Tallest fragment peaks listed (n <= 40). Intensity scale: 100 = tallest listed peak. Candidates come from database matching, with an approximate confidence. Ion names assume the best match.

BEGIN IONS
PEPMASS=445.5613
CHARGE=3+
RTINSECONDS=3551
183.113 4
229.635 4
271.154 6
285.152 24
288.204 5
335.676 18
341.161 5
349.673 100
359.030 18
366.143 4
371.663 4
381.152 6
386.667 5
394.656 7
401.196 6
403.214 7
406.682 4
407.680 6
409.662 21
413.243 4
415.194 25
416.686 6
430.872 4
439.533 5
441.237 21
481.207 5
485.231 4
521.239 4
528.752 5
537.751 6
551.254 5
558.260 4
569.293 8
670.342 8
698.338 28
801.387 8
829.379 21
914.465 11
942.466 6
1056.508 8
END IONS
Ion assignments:
441.237 b3 +RFH
569.293 b4 +Q
285.152 b4^2
698.338 b5 +E
349.673 b5^2
829.379 b6 +M
415.194 b6^2
942.466 b7 +L
1056.508 b8 +N
528.752 b8^2
341.161 b5-NH3^2
406.682 b6-NH3^2
413.243 a3
670.342 a5
801.387 a6
914.465 a7
Leading candidate: RFHQEMLNLF
Conf.: 0.99
Chemical formula: C61H91N17O15S
Monoisotopic mass: 1333.6601 Da
Error: +1.5 ppm
Backbone bonds with an ion: 6 of 9
Observed mass: 1333.662 Da
Peptide ends: one end was not made by the enzyme
Residues whose order the peaks leave open: R1-H3, L9-F10

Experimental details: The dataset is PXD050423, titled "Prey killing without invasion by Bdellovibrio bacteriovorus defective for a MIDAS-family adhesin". The sample: organism: Escherichia coli prey with Bdellovibrio bacteriovorus predator; strain: B. bacteriovorus HD100 Δbd0875 on E. coli S17-1; material: empty bdelloplasts enriched by Percoll gradient; genotype: predator deletion of bd0875 (MIDAS adhesin). Enzyme used for proteolysis: trypsin. Run on Q Exactive, fragmented with HCD.